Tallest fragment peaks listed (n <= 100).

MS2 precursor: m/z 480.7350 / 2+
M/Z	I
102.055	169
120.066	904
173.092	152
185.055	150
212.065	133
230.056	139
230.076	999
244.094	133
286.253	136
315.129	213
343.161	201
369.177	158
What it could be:
  DNLAQDLAT: 0.60
Precursor neutral mass: 959.455 Da
Peak assignments:
102.055: y1-H2O+
120.066: y1+
173.092: y2-H2O+
212.065: b2-H2O+
230.076: b2+
244.094: internal QD
315.129: internal AQD
343.161: b3+

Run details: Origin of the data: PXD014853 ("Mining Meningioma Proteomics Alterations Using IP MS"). organism=Homo sapiens. The sample: material: brain tumor tissue lysate; treatment: immunoprecipitation with anti-ANXA2 antibody; extract: ANXA2 immunoprecipitate, SDS-PAGE separated. Proteins were digested with trypsin. The spectra come from Q Exactive, and fragmentation was by HCD.